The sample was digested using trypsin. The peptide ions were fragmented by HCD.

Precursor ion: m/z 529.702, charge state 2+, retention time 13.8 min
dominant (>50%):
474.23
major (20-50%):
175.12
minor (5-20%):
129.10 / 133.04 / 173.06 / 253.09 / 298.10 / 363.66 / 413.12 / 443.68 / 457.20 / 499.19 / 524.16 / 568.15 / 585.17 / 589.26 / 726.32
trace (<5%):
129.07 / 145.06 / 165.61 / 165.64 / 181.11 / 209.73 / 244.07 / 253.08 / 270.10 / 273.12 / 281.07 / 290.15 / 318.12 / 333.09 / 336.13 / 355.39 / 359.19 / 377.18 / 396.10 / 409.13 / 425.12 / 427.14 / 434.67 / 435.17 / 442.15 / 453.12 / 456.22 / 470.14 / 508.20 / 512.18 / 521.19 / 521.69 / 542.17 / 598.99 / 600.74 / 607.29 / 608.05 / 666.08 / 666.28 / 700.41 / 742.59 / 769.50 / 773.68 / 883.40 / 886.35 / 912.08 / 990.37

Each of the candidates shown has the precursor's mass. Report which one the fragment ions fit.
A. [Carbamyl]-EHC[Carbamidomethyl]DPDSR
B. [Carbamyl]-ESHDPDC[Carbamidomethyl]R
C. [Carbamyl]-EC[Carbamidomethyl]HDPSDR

Option C. Count the b and y ions that match: 9 for A, 5 for B and 13 for C.

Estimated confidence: 0.99
Annotated peaks: y4 at 474.23, y1 at 175.12, y5 at 589.26, y6 2+ at 363.66, y7 2+ at 443.68, internal HD at 253.09, y6 at 726.32, immonium C(cam) at 133.04, internal C[Carbamidomethyl]H at 298.10, b4 at 585.17, b1 at 173.06, y4-NH3 at 457.20, internal C[Carbamidomethyl]HD at 413.12, y4-H2O at 456.22, y7-NH3 2+ at 435.17, y3 at 377.18, y7 at 886.35, y2-NH3 at 273.12, p-NH3 2+ at 521.19, a3 at 442.15, internal C[Carbamidomethyl]H-CO at 270.10, a1 at 145.06, y7-H2O 2+ at 434.67, b2 at 333.09, b3 at 470.14, y2 at 290.15